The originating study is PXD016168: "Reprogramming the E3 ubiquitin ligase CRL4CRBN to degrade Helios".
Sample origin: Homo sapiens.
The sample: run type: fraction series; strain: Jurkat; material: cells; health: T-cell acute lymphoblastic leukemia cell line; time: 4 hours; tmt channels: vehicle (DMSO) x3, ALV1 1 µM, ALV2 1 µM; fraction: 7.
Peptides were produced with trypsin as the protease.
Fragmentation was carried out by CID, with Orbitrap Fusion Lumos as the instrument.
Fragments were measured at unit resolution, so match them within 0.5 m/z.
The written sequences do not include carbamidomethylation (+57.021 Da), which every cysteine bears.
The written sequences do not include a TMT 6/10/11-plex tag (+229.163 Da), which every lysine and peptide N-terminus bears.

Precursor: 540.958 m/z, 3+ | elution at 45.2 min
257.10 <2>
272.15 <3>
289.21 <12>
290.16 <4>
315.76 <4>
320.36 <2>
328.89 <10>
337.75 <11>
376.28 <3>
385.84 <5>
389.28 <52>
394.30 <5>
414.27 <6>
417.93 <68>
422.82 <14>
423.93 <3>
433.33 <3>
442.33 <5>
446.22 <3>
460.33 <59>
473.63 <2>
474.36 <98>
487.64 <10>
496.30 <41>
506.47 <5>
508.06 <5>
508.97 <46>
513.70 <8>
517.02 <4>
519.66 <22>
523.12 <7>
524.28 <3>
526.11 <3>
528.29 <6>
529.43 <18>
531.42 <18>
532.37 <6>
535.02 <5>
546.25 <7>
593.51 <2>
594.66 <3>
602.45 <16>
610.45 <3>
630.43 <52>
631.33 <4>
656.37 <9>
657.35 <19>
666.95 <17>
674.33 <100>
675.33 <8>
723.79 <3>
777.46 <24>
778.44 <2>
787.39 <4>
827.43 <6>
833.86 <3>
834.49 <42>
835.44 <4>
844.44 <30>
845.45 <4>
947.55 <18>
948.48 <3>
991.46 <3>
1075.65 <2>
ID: STLVM[Oxidation]GIQQENR - 99%
Modifications: oxidation on M5; Formula: C64[13C]4H118N19[15N]O23S; Share of listed intensity explained: 73%; Backbone bonds with an ion: 7 of 11; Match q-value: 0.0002; From protein: FGFR1 oncogene partner 2 (FGFR1OP2, Q9NVK5); Position in protein: 63-74; Order not fixed by the main ion series: S1-L3, Q9-E10, N11-R12
Interpreted peaks: {"272.15": "y2-NH3", "289.21": "y2", "337.75": "y5++", "389.28": "b5++", "394.30": "y6++", "417.93": "b6++", "422.82": "y7++", "474.36": "b7++", "496.30": "y8++", "528.29": "y4-H2O", "529.43": "b8-H2O++", "531.42": "b3", "532.37": "b3 isotope", "546.25": "y4", "630.43": "b4", "631.33": "b4 isotope", "656.37": "y5-H2O", "657.35": "y5-NH3", "666.95": "b10++", "674.33": "y5", "675.33": "y5 isotope", "777.46": "b5", "778.44": "b5 isotope", "787.39": "y6", "827.43": "y7-NH3", "834.49": "b6", "835.44": "b6 isotope", "844.44": "y7", "845.45": "y7 isotope", "947.55": "b7", "948.48": "b7 isotope", "991.46": "y8", "1075.65": "b8"}